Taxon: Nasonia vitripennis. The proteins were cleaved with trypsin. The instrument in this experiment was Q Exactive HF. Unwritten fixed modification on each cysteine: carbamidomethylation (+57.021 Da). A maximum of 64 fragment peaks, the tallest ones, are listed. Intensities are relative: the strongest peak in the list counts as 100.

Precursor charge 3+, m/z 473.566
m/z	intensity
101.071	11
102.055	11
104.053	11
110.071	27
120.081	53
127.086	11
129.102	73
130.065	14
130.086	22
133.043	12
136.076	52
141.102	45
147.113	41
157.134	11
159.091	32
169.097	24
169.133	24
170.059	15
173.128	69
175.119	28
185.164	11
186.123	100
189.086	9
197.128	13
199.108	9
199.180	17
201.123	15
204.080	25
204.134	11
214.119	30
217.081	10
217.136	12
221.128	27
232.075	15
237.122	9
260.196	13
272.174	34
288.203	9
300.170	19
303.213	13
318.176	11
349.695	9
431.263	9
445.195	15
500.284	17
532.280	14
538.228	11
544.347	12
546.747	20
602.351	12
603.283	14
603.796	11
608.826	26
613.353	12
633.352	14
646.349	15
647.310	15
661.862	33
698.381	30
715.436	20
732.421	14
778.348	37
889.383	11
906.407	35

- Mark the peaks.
  101.071 [Q immonium] | 104.053 [M immonium] | 129.102 [y1-H2O] | 130.086 [y1-NH3] | 147.113 [y1] | 159.091 [W immonium] | 186.123 [a2] | 214.119 [b2] | 303.213 [y2] | 445.195 [y7-NH3 2+] | 532.280 [y4] | 538.228 [y8-NH3 2+] | 546.747 [y8 2+] | 603.283 [y9 2+] | 647.310 [y5] | 778.348 [y6] | 889.383 [y7-NH3] | 906.407 [y7]

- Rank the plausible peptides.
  {"NVLWQMDNDRK": "confident"}